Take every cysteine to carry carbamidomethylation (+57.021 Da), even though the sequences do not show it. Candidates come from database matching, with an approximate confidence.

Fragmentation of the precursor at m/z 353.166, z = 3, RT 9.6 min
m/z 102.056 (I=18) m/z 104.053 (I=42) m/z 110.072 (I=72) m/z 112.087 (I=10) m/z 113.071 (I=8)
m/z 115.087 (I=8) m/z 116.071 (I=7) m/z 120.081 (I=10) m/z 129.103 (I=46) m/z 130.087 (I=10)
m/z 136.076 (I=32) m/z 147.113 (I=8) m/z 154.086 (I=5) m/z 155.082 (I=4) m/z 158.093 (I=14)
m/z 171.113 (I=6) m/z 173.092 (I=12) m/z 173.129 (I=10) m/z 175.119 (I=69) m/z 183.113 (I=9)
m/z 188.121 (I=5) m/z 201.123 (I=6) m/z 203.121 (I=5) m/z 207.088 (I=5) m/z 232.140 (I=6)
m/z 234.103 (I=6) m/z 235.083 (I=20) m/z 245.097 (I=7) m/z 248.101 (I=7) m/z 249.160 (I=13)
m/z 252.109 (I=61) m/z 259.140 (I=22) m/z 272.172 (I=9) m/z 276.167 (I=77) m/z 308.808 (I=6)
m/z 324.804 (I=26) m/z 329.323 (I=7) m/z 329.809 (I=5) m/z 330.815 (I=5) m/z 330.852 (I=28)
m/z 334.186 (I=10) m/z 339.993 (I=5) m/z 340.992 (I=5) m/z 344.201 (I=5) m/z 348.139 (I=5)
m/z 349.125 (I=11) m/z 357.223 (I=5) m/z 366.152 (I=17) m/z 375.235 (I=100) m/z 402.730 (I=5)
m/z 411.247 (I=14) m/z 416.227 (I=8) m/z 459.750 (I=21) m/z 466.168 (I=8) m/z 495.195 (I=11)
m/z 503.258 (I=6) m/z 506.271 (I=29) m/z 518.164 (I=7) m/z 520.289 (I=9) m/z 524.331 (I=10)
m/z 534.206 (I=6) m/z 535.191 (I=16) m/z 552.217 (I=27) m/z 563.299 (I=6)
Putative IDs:
1. NHNEGMVTR (99%)
Monoisotopic mass: 1056.4771 Da; Bond coverage: 7 of 8; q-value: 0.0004; Source protein: Secretogranin-1 (CHGB, P05060); Protein positions: 27-35; Protein's organism: Homo sapiens; Neutral mass: 1056.476 Da; Residues whose order the peaks leave open: N1-H2
Peak identities: 102.06: Imm-E | 104.05: Imm-M | 110.07: Imm-H | 112.09: Imm-R-NH3 | 158.09: y1-NH3 | 173.13: int(VT-CO) | 175.12: y1 | 183.11: int(VT-H2O) | 188.12: y3++ | 201.12: int(VT) | 235.08: b2-NH3 | 248.10: b4++ | 252.11: b2 | 259.14: y2-NH3 | 276.17: y2 | 348.14: b3-H2O | 349.13: b3-NH3 | 357.22: y3-H2O | 366.15: b3 | 375.24: y3 | 495.20: b4 | 506.27: y4 | 534.21: b5-H2O | 535.19: b5-NH3 | 552.22: b5 | 563.30: y5

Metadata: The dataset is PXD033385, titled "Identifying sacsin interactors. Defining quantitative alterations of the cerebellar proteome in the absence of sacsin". Organisms in this study: Homo sapiens and Mus musculus. Sample details: strain: SH-SY5Y; material: SH-SY5Y cells differentiated into neurons; genotype: wild type; treatment: anti-sacsin immunoprecipitation; extract: sacsin immunoprecipitation eluate; method: Q Exactive HF. Peptides were produced with trypsin as the protease. Fragmentation technique: HCD.